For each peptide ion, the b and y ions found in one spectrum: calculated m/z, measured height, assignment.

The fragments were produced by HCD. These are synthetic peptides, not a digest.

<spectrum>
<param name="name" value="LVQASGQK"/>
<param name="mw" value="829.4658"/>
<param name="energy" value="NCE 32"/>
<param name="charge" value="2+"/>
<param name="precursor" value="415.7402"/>
<moz>618.321 717.389 147.113 213.160 419.225</moz>
<y>100.0 34.0 33.6 20.1 16.5</y>
<ann>"y6" "y7" "y1" "b2" "y4"</ann>
</spectrum>

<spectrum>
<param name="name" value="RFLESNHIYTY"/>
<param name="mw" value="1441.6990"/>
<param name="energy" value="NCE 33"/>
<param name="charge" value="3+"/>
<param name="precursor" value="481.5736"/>
<moz>442.722 747.378 182.081 884.437 499.264 580.796 283.129 546.303 417.261 633.336 304.177 997.521</moz>
<y>100.0 81.7 79.4 36.6 21.0 9.6 8.3 5.6 4.1 3.9 3.7 2.5</y>
<ann>"b7 2+" "b6" "y1" "b7" "b8 2+" "b9 2+" "y2" "b4" "b3" "b5" "b2" "b8"</ann>
</spectrum>

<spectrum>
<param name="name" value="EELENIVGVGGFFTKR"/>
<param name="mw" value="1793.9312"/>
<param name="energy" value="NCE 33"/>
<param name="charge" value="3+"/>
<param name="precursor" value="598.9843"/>
<moz>812.441 968.531 534.303 484.769 175.119 712.388 1067.600 406.724 259.092 647.867 456.259 768.930 755.420 911.510 590.846 551.330 404.262</moz>
<y>100.0 85.3 80.7 64.0 48.5 42.3 40.0 37.1 30.9 28.8 28.3 27.6 23.9 19.3 17.7 14.1 12.4</y>
<ann>"y7" "y9" "y10 2+" "y9 2+" "y1" "y13 2+" "y10" "y7 2+" "b2" "y12 2+" "y8 2+" "y14 2+" "y6" "y8" "y11 2+" "y4" "y3"</ann>
</spectrum>

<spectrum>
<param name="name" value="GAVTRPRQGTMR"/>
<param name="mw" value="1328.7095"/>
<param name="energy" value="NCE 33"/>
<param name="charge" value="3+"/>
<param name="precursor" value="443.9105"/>
<moz>175.119 423.224 129.066 369.722 592.287 512.786 551.799 228.134 464.229 601.333 485.283</moz>
<y>100.0 99.0 50.3 33.9 33.7 28.9 25.6 21.0 17.6 15.9 10.7</y>
<ann>"y1" "y7 2+" "b2" "b7 2+" "y5" "b10 2+" "y9 2+" "b3" "y4" "y10 2+" "b5"</ann>
</spectrum>

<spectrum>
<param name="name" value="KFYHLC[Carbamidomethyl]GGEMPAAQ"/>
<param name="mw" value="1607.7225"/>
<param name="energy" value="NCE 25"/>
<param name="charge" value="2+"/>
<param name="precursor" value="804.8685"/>
<moz>386.203 1223.534 731.834 696.315 218.114 147.076 1391.624 1092.493 1462.661 660.797 612.270 689.377 546.750 517.244 849.408 963.451 439.234</moz>
<y>100.0 98.8 57.9 52.1 42.4 38.8 25.2 24.8 23.4 22.2 21.2 12.5 10.0 8.1 6.5 6.4 5.4</y>
<ann>"y4" "b10" "b13 2+" "b12 2+" "y2" "y1" "b12" "b9" "b13" "b11 2+" "b10 2+" "b5" "b9 2+" "y5" "b6" "b8" "b3"</ann>
</spectrum>

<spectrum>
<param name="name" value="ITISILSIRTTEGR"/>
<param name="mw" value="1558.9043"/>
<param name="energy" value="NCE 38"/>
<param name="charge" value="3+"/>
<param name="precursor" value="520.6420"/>
<moz>673.394 616.852 723.917 175.119 232.140 215.139 573.336 516.793 460.251 563.278 664.893 462.231 416.735 181.095</moz>
<y>100.0 90.0 74.2 55.5 39.3 38.2 20.7 18.8 10.3 9.8 6.4 3.8 3.6 3.6</y>
<ann>"y12 2+" "y11 2+" "y13 2+" "y1" "y2" "b2" "y10 2+" "y9 2+" "y8 2+" "y5" "b12 2+" "y4" "y7 2+" "y3 2+"</ann>
</spectrum>

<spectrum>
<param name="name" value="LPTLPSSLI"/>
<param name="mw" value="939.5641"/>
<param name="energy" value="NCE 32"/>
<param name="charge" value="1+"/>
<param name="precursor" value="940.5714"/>
<moz>516.303 312.192 425.276 211.144 629.387 696.393 827.487 809.477 332.218 245.186 419.250 609.361 522.329 132.102</moz>
<y>100.0 82.0 26.1 16.8 12.7 8.8 7.2 4.6 4.4 4.1 3.7 3.5 3.0 1.2</y>
<ann>"y5" "b3" "b4" "b2" "y6" "b7" "y8" "b8" "y3" "y2" "y4" "b6" "b5" "y1"</ann>
</spectrum>

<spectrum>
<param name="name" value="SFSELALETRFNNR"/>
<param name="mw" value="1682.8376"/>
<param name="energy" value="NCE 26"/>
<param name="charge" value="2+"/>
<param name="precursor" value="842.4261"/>
<moz>617.339 175.119 807.422 635.304 451.182 550.273 235.108 877.430 1134.579 564.266 403.205 1509.733</moz>
<y>100.0 91.3 73.7 30.1 29.0 27.0 14.6 13.6 13.3 11.7 11.4 10.2</y>
<ann>"y10 2+" "y1" "y6" "b6" "b4" "y4" "b2" "b8" "b10" "b5" "y3" "b13"</ann>
</spectrum>

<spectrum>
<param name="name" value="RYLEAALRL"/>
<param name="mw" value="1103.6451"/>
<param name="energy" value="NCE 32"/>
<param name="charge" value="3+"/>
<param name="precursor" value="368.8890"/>
<moz>562.298 401.287 472.324 320.172 433.256 543.361 288.203 132.102 633.336 672.404</moz>
<y>100.0 99.6 91.7 88.6 88.4 67.1 66.1 34.3 20.5 12.3</y>
<ann>"b4" "y3" "y4" "b2" "b3" "y5" "y2" "y1" "b5" "y6"</ann>
</spectrum>

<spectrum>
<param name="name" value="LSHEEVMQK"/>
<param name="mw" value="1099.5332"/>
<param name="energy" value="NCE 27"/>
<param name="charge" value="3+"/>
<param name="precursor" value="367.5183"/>
<moz>494.232 763.365 406.212 450.716 596.267 147.113 275.171 505.280 634.323 467.225 695.336 338.182 298.637 348.172 203.610 201.123</moz>
<y>100.0 43.7 37.1 30.1 23.2 23.0 16.0 12.2 11.6 10.9 9.6 6.9 4.4 2.7 2.1 1.2</y>
<ann>"y8 2+" "y6" "y3" "y7 2+" "b5" "y1" "y2" "y4" "y5" "b4" "b6" "b3" "b5 2+" "b6 2+" "y3 2+" "b2"</ann>
</spectrum>

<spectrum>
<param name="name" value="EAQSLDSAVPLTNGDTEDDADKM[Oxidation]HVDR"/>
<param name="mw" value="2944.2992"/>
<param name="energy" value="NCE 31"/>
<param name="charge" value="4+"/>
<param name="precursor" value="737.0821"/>
<moz>810.334 802.358 175.119 901.426 673.309 724.310 731.321 526.273 801.404 682.301 644.289 494.237 987.468 867.355 290.146 329.146 1102.495 201.087 401.205 551.751 781.823 529.262 1447.612 974.421 389.214 715.324 1217.521 1619.660 416.178 195.111</moz>
<y>100.0 68.2 61.4 38.2 35.1 33.0 32.5 26.7 26.2 23.6 22.2 22.1 19.8 19.4 19.1 18.3 15.8 13.7 12.3 12.2 10.4 10.4 9.3 9.1 9.1 8.5 7.9 7.8 6.4 5.5</y>
<ann>"y14 2+" "b8" "y1" "b9" "y5" "y12 2+" "b7" "y4" "y6" "y18 3+" "b6" "y8 2+" "y8" "y15 2+" "y2" "b3" "y9" "b2" "y6 2+" "y9 2+" "y13 2+" "b5" "y12" "y17 2+" "y3" "y19 3+" "y10" "y14" "b4" "y3 2+"</ann>
</spectrum>

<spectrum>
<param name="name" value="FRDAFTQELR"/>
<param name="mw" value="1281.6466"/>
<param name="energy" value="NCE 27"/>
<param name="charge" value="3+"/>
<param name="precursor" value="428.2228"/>
<moz>545.304 637.309 417.246 490.241 490.246 288.203 646.352 175.119 369.682 419.204 738.357 323.680 304.177 273.156 866.416 245.624 568.296 319.158 210.106 995.458 433.711 793.420 498.233</moz>
<y>100.0 95.3 87.8 72.6 72.6 55.1 45.2 27.4 21.2 18.8 14.0 10.5 3.9 3.8 3.7 3.6 2.7 2.6 2.3 1.0 0.9 0.9 0.7</y>
<ann>"y4" "b5" "y3" "b4" "y8 2+" "y2" "y5" "y1" "b6 2+" "b3" "b6" "y5 2+" "b2" "y4 2+" "b7" "b4 2+" "y9 2+" "b5 2+" "b3 2+" "b8" "b7 2+" "y6" "b8 2+"</ann>
</spectrum>

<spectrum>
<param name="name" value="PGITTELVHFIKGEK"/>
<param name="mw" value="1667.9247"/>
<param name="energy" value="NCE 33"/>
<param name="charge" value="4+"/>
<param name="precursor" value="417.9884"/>
<moz>429.745 721.424 155.081 479.279 858.483 333.177 268.166 535.821 147.113 574.356 461.272 369.213 434.247 600.343 712.388 470.261 599.304 701.390 957.552 650.867</moz>
<y>100.0 56.4 46.9 43.7 35.2 33.2 28.6 27.6 24.6 22.6 19.6 17.2 15.9 14.2 11.9 11.6 11.1 6.6 6.4 5.7</y>
<ann>"y7 2+" "y6" "b2" "y8 2+" "y7" "y3" "b3" "y9 2+" "y1" "y5" "y4" "b4" "y11 3+" "y10 2+" "b7" "b5" "b6" "y12 2+" "y8" "y11 2+"</ann>
</spectrum>